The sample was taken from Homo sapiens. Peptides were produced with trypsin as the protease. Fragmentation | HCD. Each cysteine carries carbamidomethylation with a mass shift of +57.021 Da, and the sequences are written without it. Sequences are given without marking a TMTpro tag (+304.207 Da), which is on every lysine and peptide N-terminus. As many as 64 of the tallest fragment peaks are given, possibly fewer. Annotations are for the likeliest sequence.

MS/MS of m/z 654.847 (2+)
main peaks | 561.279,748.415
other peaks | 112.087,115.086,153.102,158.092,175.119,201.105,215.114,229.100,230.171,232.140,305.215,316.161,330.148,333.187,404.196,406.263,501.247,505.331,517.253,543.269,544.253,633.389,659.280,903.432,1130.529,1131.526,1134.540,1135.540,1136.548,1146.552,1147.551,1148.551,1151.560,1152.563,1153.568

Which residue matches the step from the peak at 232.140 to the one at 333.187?
The step is 101.047; threonine (T) has residue mass 101.048 and matches it.

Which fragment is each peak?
[(175.12, "y1 +R"), (232.14, "y2 +G"), (333.19, "y3 +T"), (561.28, "y5 +PM"), (903.43, "y8 +VQD"), (406.26, "b1 +T"), (505.33, "b2 +V"), (633.39, "b3 +Q"), (748.42, "b4 +D"), (158.09, "y1-NH3"), (215.11, "y2-NH3"), (316.16, "y3-NH3"), (543.27, "y5-H2O"), (544.25, "y5-NH3"), (659.28, "y6-NH3"), (330.15, "y6-NH3++"), (201.11, "PM-CO internal"), (229.10, "PM internal"), (112.09, "immonium R-NH3"), (305.22, "cleaved tag")]

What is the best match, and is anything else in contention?
  TVQDPMTGR [very high, 99%]

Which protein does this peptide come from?
Ribosome biogenesis protein BOP1 (BOP1, Q14137), residues 184 to 192.

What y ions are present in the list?
y1, y2, y3, y5 and y8.

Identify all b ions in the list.
b1, b2, b3 and b4.